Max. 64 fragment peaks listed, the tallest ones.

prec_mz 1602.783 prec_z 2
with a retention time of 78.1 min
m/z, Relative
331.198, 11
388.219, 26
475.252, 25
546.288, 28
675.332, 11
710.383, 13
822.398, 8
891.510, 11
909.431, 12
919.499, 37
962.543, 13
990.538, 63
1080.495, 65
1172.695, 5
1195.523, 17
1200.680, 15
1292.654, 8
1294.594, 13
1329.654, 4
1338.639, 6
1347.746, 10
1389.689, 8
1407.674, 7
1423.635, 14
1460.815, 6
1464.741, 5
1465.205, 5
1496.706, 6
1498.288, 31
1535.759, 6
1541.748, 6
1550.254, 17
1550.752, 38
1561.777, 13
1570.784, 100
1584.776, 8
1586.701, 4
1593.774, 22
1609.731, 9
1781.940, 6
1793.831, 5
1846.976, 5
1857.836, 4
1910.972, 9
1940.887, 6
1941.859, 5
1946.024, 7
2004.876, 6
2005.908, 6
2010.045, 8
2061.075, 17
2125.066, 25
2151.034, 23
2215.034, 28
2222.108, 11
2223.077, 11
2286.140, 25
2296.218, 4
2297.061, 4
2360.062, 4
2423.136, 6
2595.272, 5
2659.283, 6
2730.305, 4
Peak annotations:
| m/z | ion |
|---|---|
| 331.198 | y3 |
| 388.219 | y4 |
| 475.252 | y5 |
| 546.288 | y6 |
| 675.332 | y7 |
| 822.398 | y8 |
| 891.510 | a9 |
| 909.431 | y9 |
| 919.499 | b9 |
| 962.543 | a10 |
| 990.538 | b10 |
| 1080.495 | y11 |
| 1195.523 | y12 |
| 1200.680 | b12 |
| 1294.594 | y13 |
| 1338.639 | y26 2+ |
| 1347.746 | b13 |
| 1423.635 | y14 |
| 1496.706 | y29 2+ |
| 1570.784 | parent-CH4SO 2+ |
| 1593.774 | parent-H2O 2+ |
| 1609.731 | y16 |
| 1781.940 | b17 |
| 1793.831 | y18-CH4SO |
| 1846.976 | b18-CH4SO |
| 1857.836 | y18 |
| 1910.972 | b18 |
| 1940.887 | y19-CH4SO |
| 2004.876 | y19 |
| 2010.045 | b19 |
| 2061.075 | b20-CH4SO |
| 2125.066 | b20 |
| 2151.034 | y21-CH4SO |
| 2215.034 | y21 |
| 2423.136 | y23 |
| 2595.272 | b25-CH4SO |
| 2659.283 | b25 |
| 2730.305 | b26 |
Hits: {"LVSQTGPVHAPIFTM(ox)SVEVDGNSFEASGPSK": "99%"}
Mods: oxidation on M15 | Chemical formula: C140H218N36O48S | Calculated monoisotopic mass: 3203.5445 Da | Intensity explained: 72% | Bonds covered: 19 of 30 | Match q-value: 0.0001 | Protein match: Interleukin enhancer-binding factor 3 (ILF3, Q12906) | Protein's organism: Homo sapiens | Precursor neutral mass: 3203.551 Da

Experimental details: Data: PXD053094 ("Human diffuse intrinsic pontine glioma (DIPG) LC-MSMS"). The specimen is from Homo sapiens. The sample: material: anti-Flag immunoprecipitate from whole-cell lysate; extract: Flag affinity pull-down, SDS-PAGE gel bands. Digestion was done with trypsin. Measured on Q Exactive HF (HCD).